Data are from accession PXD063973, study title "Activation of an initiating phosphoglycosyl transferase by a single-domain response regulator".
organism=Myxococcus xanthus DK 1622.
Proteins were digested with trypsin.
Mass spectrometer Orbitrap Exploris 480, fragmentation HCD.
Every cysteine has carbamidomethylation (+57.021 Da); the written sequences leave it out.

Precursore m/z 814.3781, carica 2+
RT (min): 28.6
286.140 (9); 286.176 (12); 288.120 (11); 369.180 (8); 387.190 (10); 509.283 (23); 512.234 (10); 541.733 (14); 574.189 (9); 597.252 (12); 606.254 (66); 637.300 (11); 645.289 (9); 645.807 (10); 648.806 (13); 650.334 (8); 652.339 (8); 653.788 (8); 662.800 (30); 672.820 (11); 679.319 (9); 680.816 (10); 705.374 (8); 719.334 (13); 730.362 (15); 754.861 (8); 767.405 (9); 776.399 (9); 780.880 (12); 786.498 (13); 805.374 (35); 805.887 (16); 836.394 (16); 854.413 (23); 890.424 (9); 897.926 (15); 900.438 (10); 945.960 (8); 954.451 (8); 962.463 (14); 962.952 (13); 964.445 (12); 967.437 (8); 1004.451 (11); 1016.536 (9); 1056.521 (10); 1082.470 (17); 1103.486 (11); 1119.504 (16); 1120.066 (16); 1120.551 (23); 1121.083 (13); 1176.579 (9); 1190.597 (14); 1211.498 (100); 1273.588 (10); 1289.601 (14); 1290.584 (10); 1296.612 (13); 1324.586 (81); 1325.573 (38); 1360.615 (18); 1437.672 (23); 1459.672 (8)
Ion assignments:
1119.504	y10
509.283	b5
836.394	b8 +PDD
967.437	b9 +M
1082.470	b10 +D
541.733	b10²⁺
1211.498	b11 +E
606.254	b11²⁺
1324.586	b12 +L
662.800	b12²⁺
1437.672	b13 +L
719.334	b13²⁺
754.861	b14²⁺ +A
286.176	y3-H2O
597.252	b11-H2O²⁺
653.788	b12-H2O²⁺
805.374	prec-H2O²⁺
805.887	prec-NH3²⁺
Peptide matches:
#1 RGPPTPDDMDELLAT 90%
Modifications: none
Chemical formula: C68H110N18O26S
Theoretical neutral mass: 1626.7559 Da
Intensity explained: 48%
Cleavages seen: 8 of 14
Protein's organism: Myxococcus xanthus
Precursor neutral mass: 1626.742 Da
Specificity: one end was not made by the enzyme
Order not shown by the fragments: R1-T5, P6-D8